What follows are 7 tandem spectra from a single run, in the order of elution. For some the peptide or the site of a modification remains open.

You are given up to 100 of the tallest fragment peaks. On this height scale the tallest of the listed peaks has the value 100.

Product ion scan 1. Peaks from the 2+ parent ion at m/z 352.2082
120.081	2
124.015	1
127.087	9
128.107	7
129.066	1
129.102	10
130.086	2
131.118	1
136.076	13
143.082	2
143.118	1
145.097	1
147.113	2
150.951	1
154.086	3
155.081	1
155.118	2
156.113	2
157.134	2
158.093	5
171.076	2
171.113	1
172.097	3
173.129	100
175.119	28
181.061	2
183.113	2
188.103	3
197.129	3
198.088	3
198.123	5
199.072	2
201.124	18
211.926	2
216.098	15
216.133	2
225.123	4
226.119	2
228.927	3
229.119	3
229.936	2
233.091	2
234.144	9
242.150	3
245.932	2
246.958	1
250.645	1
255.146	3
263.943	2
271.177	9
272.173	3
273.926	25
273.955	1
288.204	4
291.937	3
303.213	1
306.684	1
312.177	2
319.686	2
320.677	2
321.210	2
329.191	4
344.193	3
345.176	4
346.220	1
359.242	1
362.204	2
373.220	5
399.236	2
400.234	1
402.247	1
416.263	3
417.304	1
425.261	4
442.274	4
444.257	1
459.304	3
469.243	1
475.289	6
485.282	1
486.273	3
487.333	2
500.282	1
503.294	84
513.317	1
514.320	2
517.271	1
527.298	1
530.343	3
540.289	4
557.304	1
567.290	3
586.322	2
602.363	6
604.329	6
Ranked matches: no reliable match

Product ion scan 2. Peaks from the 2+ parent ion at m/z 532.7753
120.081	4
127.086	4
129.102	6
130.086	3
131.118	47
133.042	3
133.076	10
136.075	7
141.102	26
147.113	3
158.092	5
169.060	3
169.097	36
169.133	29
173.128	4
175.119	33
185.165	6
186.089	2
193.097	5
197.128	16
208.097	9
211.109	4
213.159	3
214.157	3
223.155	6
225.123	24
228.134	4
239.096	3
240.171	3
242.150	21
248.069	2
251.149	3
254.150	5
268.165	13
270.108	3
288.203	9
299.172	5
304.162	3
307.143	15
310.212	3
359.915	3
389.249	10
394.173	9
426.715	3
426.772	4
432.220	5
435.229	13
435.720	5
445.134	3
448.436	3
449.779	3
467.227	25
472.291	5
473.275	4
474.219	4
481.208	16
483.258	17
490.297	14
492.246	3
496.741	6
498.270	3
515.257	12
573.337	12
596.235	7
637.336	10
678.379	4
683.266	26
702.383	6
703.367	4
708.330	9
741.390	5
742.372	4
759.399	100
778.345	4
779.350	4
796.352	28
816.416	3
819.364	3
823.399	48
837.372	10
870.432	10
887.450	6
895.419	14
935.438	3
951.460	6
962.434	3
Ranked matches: {"LQGEM(ox)TTIR": "very high"}
Formula: C43H77N13O16S
Identified fragments:
759.399	y7-CH4SO+
823.399	y7+
175.119	y1+
467.227	y8-H2O++
225.123	b2-NH3+
242.150	b2+
490.297	y4+
573.337	y5-CH4SO+
389.249	y3+
637.336	y5+
288.203	y2+
951.460	y8+
702.383	y6-CH4SO+
472.291	y4-H2O+
299.172	b3+
158.092	y1-NH3+
473.275	y4-NH3+
214.157	a2+

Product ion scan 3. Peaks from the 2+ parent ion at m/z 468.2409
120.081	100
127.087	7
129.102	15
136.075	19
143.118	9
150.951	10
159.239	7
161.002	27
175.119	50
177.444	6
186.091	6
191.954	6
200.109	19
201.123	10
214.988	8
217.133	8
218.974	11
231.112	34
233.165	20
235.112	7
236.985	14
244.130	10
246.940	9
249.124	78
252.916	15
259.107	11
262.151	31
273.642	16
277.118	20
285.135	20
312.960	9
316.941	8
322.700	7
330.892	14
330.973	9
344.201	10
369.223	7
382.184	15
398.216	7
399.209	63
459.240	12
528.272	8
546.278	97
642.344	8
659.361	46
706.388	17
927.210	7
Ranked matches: {"EFIFHSR": "high"}
Formula: C44H62N12O11
Identified fragments:
120.081	F immonium
546.278	y4+
249.124	a2+
399.209	y3+
175.119	y1+
659.361	y5+
262.151	y2+
285.135	internal-FH
277.118	b2+
273.642	y4++
382.184	y3-NH3+
259.107	b2-H2O+
528.272	y4-H2O+
398.216	internal-IFH

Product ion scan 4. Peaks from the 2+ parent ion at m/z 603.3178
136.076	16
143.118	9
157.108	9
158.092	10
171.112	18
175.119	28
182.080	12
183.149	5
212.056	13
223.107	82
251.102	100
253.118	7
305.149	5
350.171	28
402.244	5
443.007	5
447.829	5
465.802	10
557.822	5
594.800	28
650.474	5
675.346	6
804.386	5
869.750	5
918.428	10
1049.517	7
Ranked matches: {"RLEFEENLR": "high"}
Formula: C52H84N16O17
Identified fragments:
175.119	y1+
594.800	precursor-NH3++
918.428	b7+
158.092	y1-NH3+
157.108	y1-H2O+
1049.517	y8+
675.346	b5+
804.386	b6+
402.244	y3+

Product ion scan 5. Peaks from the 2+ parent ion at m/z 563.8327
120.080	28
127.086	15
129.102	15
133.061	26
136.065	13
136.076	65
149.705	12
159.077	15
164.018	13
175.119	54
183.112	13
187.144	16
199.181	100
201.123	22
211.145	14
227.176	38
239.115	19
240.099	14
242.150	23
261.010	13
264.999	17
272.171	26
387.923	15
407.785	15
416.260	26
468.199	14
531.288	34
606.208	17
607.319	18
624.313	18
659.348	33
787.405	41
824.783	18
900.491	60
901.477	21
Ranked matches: {"LILQQDAAVR": "very high"}
Formula: C49H87N15O15
Identified fragments:
199.181	a2+
900.491	y8+
175.119	y1+
787.405	y7+
227.176	b2+
531.288	y5+
659.348	y6+
416.260	y4+
242.150	internal-LQ

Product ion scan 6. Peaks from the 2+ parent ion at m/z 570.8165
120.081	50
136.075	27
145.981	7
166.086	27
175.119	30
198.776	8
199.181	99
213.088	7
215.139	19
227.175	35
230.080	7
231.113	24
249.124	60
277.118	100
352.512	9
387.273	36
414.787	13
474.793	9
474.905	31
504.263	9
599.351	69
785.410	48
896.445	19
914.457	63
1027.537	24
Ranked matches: {"ILEGEPDLVR": "very high"}
Formula: C50H85N13O17
Identified fragments:
199.181	a2+
599.351	y5+
914.457	y8+
785.410	y7+
387.273	y3+
227.175	b2+
175.119	y1+
1027.537	y9+
896.445	y8-H2O+
213.088	internal-PD

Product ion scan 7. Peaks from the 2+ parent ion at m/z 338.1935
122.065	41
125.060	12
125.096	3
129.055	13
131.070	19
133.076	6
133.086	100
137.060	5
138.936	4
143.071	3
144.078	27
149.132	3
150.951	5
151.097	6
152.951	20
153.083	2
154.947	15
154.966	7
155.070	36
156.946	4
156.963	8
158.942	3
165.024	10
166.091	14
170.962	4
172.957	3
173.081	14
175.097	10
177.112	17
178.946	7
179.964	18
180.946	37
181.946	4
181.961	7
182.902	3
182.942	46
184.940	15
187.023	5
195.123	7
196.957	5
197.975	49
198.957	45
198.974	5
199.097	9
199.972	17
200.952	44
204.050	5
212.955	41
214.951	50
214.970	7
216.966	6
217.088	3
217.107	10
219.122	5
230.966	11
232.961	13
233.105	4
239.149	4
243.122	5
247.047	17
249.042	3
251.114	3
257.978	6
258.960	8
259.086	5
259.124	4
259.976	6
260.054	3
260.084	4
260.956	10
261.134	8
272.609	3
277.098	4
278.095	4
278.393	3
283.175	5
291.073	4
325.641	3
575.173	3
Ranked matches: no confident match

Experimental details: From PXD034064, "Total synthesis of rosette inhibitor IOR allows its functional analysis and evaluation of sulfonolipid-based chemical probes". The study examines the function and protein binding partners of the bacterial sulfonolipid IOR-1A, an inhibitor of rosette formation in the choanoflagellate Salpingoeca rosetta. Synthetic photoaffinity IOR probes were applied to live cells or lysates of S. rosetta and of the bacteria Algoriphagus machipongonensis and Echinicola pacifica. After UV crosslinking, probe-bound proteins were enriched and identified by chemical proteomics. Proteolysis was carried out with trypsin.